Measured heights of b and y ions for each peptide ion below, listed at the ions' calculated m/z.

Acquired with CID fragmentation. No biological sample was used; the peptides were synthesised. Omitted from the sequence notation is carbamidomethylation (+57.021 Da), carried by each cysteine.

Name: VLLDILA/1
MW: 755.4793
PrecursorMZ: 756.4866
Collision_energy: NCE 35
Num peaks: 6
326.244 3 b3
431.250 2 y4
441.271 25 b4
544.334 3 y5
554.355 68 b5
667.439 100 b6

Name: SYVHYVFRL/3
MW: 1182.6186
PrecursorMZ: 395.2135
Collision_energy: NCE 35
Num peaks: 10
251.103 14 b2
349.205 2 y5^2
375.184 2 b6^2
417.735 4 y6^2
435.271 6 y3
467.269 100 y7^2
487.230 1 b4
534.340 1 y4
548.801 6 y8^2
697.403 4 y5

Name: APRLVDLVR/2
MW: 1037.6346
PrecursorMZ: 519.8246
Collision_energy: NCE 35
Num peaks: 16
175.119 14 y1
274.187 2 y2
325.198 3 b3
383.235 2 b7^2
387.271 83 y3
432.769 2 b8^2
435.780 9 y7^2
438.282 2 b4
484.306 5 y8^2
502.298 27 y4
537.351 3 b5
601.367 6 y5
652.378 100 b6
714.451 15 y6
765.462 15 b7
864.530 21 b8

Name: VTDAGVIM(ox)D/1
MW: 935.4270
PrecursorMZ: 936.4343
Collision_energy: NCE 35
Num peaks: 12
281.080 7 y2
316.150 2 b3
394.164 49 y3
444.209 9 b5
493.233 5 y4
543.277 41 b6
550.254 20 y5
621.291 24 y6
656.361 100 b7
736.318 20 y7
803.397 85 b8
837.366 3 y8

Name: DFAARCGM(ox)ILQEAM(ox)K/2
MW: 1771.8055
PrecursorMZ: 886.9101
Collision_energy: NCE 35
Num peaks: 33
294.148 8 y2
334.140 4 b3
365.185 21 y3
405.177 4 b4
463.186 4 b8^2
494.228 15 y4
519.728 15 b9^2
526.759 4 y9^2
561.278 15 b5
576.270 8 b10^2
622.286 15 y5
640.300 8 b11^2
684.825 6 y11^2
704.821 13 b12^2
720.344 26 y12^2
721.309 55 b6
735.371 23 y6
740.340 25 b13^2
755.862 11 y13^2
778.330 6 b7
813.857 25 b14^2
829.397 100 y14^2
925.365 4 b8
995.490 2 y8
1038.450 21 b9
1052.511 6 y9
1151.534 34 b10
1212.542 8 y10
1279.592 23 b11
1368.643 4 y11
1408.635 25 b12
1479.672 15 b13
1626.707 8 b14

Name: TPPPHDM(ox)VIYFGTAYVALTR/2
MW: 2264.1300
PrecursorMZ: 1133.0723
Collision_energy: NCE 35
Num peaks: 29
460.288 1 y4
559.356 3 y5
645.299 5 b6
686.324 1 b12^2
687.874 2 y12^2
722.420 2 y6
792.334 2 b7
793.457 1 y7
891.403 3 b8
894.504 2 y8
903.432 2 b16^2
936.969 12 y16^2
951.526 7 y9
985.496 3 y17^2
995.493 1 b18^2
1004.487 5 b9
1034.022 100 y18^2
1046.016 1 b19^2
1082.548 15 y19^2
1098.594 6 y10
1167.550 2 b10
1261.658 12 y11
1314.619 2 b11
1374.742 6 y12
1473.810 4 y13
1620.845 5 y14
1735.872 2 y15
1969.984 3 y17
1989.978 2 b18

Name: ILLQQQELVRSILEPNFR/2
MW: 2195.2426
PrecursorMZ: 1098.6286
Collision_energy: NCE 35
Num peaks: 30
322.187 1 y2
436.230 1 y3
468.318 2 b4
533.283 100 y4
566.317 2 y9^2
596.377 3 b5
611.369 2 b10^2
662.326 8 y5
672.393 11 y11^2
724.435 2 b6
736.915 1 y12^2
775.410 11 y6
800.944 5 y13^2
832.491 1 b14^2
853.478 4 b7
888.494 9 y7
929.003 2 y15^2
938.039 2 b16^2
966.562 2 b8
975.526 25 y8
985.545 3 y16^2
1042.087 2 y17^2
1065.630 4 b9
1221.731 8 b10
1308.763 6 b11
1343.779 4 y11
1421.848 7 b12
1534.932 10 b13
1663.974 55 b14
1875.070 1 b16

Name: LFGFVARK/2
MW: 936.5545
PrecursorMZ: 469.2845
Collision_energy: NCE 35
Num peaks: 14
147.113 1 y1
261.160 17 b2
303.214 2 y2
310.698 1 y5^2
318.181 9 b3
339.208 38 y6^2
374.251 16 y3
412.742 35 y7^2
473.319 13 y4
564.318 2 b5
620.388 10 y5
677.409 100 y6
791.456 5 b7
824.478 7 y7

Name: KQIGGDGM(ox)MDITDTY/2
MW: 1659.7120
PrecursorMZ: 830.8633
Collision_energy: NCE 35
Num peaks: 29
283.129 5 y2
370.245 6 b3
398.156 3 y3
427.266 5 b4
467.710 2 b9^2
484.288 2 b5
499.203 12 y4
525.223 1 b10^2
581.765 2 b11^2
599.315 7 b6
612.288 4 y5
632.289 10 b12^2
656.336 2 b7
689.802 16 b13^2
727.314 3 y6
740.326 100 b14^2
803.372 7 b8
934.412 8 b9
1005.390 3 y8
1049.439 6 b10
1062.412 9 y9
1162.523 40 b11
1177.439 3 y10
1234.460 2 y11
1263.571 16 b12
1291.482 10 y12
1378.598 11 b13
1404.566 4 y13
1532.624 2 y14